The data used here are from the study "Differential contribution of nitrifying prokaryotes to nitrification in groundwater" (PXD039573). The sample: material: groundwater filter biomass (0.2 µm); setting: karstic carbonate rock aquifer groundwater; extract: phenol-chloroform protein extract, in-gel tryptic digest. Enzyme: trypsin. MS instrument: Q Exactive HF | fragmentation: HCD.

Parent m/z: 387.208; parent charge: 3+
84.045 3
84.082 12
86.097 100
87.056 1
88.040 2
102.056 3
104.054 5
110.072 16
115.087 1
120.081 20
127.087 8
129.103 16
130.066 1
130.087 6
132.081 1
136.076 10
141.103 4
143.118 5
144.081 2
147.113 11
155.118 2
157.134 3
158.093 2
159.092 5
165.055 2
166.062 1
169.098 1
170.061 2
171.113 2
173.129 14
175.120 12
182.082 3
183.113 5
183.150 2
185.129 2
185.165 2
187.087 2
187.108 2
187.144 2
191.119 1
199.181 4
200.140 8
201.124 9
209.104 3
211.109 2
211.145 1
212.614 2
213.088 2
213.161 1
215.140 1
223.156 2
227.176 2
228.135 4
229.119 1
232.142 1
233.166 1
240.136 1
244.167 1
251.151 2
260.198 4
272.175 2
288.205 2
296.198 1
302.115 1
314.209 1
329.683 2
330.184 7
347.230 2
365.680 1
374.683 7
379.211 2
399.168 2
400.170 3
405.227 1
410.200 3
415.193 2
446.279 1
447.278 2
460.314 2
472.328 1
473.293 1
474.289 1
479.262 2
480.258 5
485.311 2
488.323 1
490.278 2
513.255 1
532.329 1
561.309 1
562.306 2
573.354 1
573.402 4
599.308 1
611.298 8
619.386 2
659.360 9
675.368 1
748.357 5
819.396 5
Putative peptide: INIAHMTFGR
How sure: 99%
Calculated mass: 1158.5968 Da
Backbone bonds with an ion: 8 of 9
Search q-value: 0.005
Cleavage: one end was not made by the enzyme
Peak assignments:
imm. L/I 86.097
imm. N 87.056
imm. M 104.054
imm. H 110.072
imm. F 120.081
int. IA-CO 157.134
y1-NH3 158.093
y1 175.120
int. IA 185.129
a2 200.140
int. AH 209.104
b2-NH3 211.109
b2 228.135
y2 232.142
y6-H2O 2+ 365.680
y6 2+ 374.683
y3 379.211
y7 2+ 410.200
y4 480.258
y5 611.298
y6 748.357
y7 819.396